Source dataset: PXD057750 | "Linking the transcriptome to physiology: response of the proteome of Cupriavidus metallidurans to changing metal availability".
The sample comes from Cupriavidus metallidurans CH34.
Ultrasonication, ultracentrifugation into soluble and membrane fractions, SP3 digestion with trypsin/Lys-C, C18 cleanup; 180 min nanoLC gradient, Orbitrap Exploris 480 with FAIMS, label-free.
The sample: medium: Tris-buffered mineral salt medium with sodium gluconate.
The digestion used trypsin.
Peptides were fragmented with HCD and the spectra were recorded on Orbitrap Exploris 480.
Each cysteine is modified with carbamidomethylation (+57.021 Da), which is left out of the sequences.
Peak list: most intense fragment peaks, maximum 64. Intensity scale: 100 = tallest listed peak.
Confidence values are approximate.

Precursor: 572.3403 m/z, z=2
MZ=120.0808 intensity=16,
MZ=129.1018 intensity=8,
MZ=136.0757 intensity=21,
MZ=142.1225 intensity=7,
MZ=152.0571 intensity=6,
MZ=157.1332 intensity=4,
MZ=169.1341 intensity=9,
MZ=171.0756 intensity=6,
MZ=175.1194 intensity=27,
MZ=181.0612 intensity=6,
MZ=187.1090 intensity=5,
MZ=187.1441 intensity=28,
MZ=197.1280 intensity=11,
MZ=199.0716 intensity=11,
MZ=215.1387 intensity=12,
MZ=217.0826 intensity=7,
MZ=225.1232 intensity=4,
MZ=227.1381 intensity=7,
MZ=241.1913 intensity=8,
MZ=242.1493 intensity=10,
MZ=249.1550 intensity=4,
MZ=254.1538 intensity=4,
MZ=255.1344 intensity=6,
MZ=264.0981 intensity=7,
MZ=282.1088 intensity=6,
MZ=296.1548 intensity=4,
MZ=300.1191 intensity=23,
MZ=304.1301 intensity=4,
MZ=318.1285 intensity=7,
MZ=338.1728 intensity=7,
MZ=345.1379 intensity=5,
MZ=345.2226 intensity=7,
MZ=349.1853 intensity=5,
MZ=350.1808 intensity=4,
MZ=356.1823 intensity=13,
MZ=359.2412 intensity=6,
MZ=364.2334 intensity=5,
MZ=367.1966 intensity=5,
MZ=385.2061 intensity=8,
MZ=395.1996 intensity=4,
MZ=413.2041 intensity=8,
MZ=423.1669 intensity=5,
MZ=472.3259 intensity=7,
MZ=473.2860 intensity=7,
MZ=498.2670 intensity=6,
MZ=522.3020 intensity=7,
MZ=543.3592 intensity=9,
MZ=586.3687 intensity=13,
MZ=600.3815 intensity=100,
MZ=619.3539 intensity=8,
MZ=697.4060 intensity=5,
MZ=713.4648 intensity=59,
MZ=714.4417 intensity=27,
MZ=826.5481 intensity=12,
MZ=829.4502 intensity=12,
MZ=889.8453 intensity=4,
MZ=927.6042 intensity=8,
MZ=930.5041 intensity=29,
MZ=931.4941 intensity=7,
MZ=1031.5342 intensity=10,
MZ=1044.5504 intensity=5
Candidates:
#1 ESTLLGALLAR (confidence 99%)
Elemental formula: C50H90N14O16; Calculated monoisotopic mass: 1142.6659 Da; Mass error: +0.1 ppm; Intensity explained: 49%; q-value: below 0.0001; Organism: Cupriavidus metallidurans; Precursor neutral mass: 1142.666 Da
Peak identities:
MZ=120.0808 intensity=16 id=unknown,
MZ=129.1018 intensity=8 id=unknown,
MZ=136.0757 intensity=21 id=unknown,
MZ=142.1225 intensity=7 id=unknown,
MZ=152.0571 intensity=6 id=unknown,
MZ=157.1332 intensity=4 id=unknown,
MZ=169.1341 intensity=9 id=unknown,
MZ=171.0756 intensity=6 id=unknown,
MZ=175.1194 intensity=27 id=y_1,
MZ=181.0612 intensity=6 id=unknown,
MZ=187.1090 intensity=5 id=unknown,
MZ=187.1441 intensity=28 id=int. TL-CO,
MZ=197.1280 intensity=11 id=int. TL-H2O,
MZ=199.0716 intensity=11 id=b_2-H2O,
MZ=215.1387 intensity=12 id=int. TL,
MZ=217.0826 intensity=7 id=b_2,
MZ=225.1232 intensity=4 id=unknown,
MZ=227.1381 intensity=7 id=unknown,
MZ=241.1913 intensity=8 id=unknown,
MZ=242.1493 intensity=10 id=int. LGA,
MZ=249.1550 intensity=4 id=unknown,
MZ=254.1538 intensity=4 id=unknown,
MZ=255.1344 intensity=6 id=unknown,
MZ=264.0981 intensity=7 id=unknown,
MZ=282.1088 intensity=6 id=unknown,
MZ=296.1548 intensity=4 id=unknown,
MZ=300.1191 intensity=23 id=b_3-H2O,
MZ=304.1301 intensity=4 id=unknown,
MZ=318.1285 intensity=7 id=b_3,
MZ=338.1728 intensity=7 id=unknown,
MZ=345.1379 intensity=5 id=unknown,
MZ=345.2226 intensity=7 id=unknown,
MZ=349.1853 intensity=5 id=unknown,
MZ=350.1808 intensity=4 id=unknown,
MZ=356.1823 intensity=13 id=unknown,
MZ=359.2412 intensity=6 id=y_3,
MZ=364.2334 intensity=5 id=unknown,
MZ=367.1966 intensity=5 id=unknown,
MZ=385.2061 intensity=8 id=unknown,
MZ=395.1996 intensity=4 id=unknown,
MZ=413.2041 intensity=8 id=b_4-H2O,
MZ=423.1669 intensity=5 id=unknown,
MZ=472.3259 intensity=7 id=y_4,
MZ=473.2860 intensity=7 id=unknown,
MZ=498.2670 intensity=6 id=unknown,
MZ=522.3020 intensity=7 id=unknown,
MZ=543.3592 intensity=9 id=y_5,
MZ=586.3687 intensity=13 id=unknown,
MZ=600.3815 intensity=100 id=y_6,
MZ=619.3539 intensity=8 id=unknown,
MZ=697.4060 intensity=5 id=unknown,
MZ=713.4648 intensity=59 id=y_7,
MZ=714.4417 intensity=27 id=unknown,
MZ=826.5481 intensity=12 id=y_8,
MZ=829.4502 intensity=12 id=unknown,
MZ=889.8453 intensity=4 id=unknown,
MZ=927.6042 intensity=8 id=y_9,
MZ=930.5041 intensity=29 id=unknown,
MZ=931.4941 intensity=7 id=unknown,
MZ=1031.5342 intensity=10 id=unknown,
MZ=1044.5504 intensity=5 id=unknown